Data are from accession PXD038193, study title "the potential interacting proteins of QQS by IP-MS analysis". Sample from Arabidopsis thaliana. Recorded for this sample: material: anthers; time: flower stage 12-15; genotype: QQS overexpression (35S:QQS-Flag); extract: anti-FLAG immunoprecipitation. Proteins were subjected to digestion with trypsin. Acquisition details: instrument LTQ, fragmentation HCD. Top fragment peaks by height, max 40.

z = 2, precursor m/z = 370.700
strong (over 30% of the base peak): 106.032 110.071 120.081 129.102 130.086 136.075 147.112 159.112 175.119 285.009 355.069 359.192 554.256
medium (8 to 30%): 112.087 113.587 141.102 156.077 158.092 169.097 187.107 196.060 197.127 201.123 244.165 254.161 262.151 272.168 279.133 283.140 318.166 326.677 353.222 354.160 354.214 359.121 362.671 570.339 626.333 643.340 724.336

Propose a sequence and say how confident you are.
PANVPDK
Confidence in the match: 0.95

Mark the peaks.
y1-H2O at 129.102, y1-NH3 at 130.086, a2 at 141.102, y1 at 147.112, b2 at 169.097, b3 at 283.140, y3 at 359.192, y6 at 643.340

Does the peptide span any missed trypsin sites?
Missed sites: 0.

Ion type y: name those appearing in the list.
y1, y3 and y6.